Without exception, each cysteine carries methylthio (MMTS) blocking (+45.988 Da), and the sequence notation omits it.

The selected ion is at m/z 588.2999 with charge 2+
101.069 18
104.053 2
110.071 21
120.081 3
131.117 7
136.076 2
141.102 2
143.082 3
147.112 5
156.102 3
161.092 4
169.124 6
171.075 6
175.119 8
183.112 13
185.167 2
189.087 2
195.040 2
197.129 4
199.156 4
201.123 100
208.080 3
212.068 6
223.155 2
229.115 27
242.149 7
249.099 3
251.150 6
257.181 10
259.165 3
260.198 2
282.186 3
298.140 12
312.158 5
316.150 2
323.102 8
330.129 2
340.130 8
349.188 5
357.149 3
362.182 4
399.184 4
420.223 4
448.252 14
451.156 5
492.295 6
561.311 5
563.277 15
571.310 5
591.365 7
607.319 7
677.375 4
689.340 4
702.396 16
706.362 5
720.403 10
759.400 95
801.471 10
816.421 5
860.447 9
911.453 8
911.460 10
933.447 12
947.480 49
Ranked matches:
1. DISTPVDVSSR	0.99
Mods: none | Molecular formula: C48H82N14O20 | Calculated monoisotopic mass: 1174.5830 Da | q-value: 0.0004 | Residues the ladder does not order: D1-I2, P5-V6, V8-S10
Fragment matches:
ion	m/z
internal ST-CO	161.09
internal ST-H2O	171.08
y1+	175.12
internal ST	189.09
internal PV	197.13
a2+	201.12
b2+	229.12
b3-H2O+	298.14
internal PVD	312.16
b3+	316.15
b4-H2O+	399.18
y4+	448.25
y5+	563.28
y7+	759.40
y8+	860.45
y9+	947.48

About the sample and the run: The sample was sourced from Acipenser baerii. Egg proteins extracted in urea/CHAPS lysis buffer; FASP digestion with TCEP/MMTS and trypsin; Evosep One 88 min gradient on C18 AQ column; Orbitrap Exploris 480 data-dependent acquisition, top 40, HCD NCE 30%. Digested with trypsin. Data acquired on Orbitrap Exploris 480.